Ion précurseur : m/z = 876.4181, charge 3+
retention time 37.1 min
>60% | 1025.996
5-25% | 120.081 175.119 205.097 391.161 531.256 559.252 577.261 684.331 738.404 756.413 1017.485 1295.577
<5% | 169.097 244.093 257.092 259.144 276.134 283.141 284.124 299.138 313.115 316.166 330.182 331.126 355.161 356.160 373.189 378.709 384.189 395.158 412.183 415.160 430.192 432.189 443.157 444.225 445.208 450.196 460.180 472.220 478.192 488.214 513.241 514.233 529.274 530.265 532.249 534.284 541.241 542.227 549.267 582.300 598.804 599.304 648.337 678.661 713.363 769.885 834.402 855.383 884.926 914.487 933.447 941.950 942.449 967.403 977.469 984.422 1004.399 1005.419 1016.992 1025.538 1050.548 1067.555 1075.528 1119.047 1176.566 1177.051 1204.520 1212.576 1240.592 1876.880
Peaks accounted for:
175.119 → y1
529.274 → y5
756.413 → y7
378.709 → y7++
1067.555 → y10
534.284 → y10++
598.804 → y11++
648.337 → y12++
769.885 → y14++
834.402 → y15++
884.926 → y16++
941.950 → y17++
977.469 → y18++
1025.996 → y19++
1075.528 → y20++
1119.047 → y21++
1176.566 → y22++
1240.592 → y24++
205.097 → b2
276.134 → b3
391.161 → b4
478.192 → b5
577.261 → b6
738.404 → y7-H2O
933.447 → y17-NH3++
1016.992 → y19-H2O++
1017.485 → y19-NH3++
460.180 → b5-H2O
559.252 → b6-H2O
450.196 → a5
549.267 → a6
169.097 → int(PA)
244.093 → int(EN)
283.141 → int(PAN)
331.126 → int(GADS)
355.161 → int(PAAD)
384.189 → int(PANT)
120.081 → F immonium
599.304 → y11++ iso1
942.449 → y17++ iso1
Potential peptides:
- FGADSVPANTENEVEPVDARPAADR: 99%
Chemical formula: C110H171N33O42
Monoisotopic mass: 2626.2259 Da
Precursor mass error: +2.5 ppm
Cleavages seen: 17 of 24
Source protein: Amyloid-beta precursor protein (APP, P05067)
Residues: 624-648
Organism: Homo sapiens
Measured neutral mass: 2626.232 Da
Residues whose order the peaks leave open: N12-E13, P16-D18, A19-R20, P21-D24

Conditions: Organism(s): Homo sapiens. These are HCD spectra.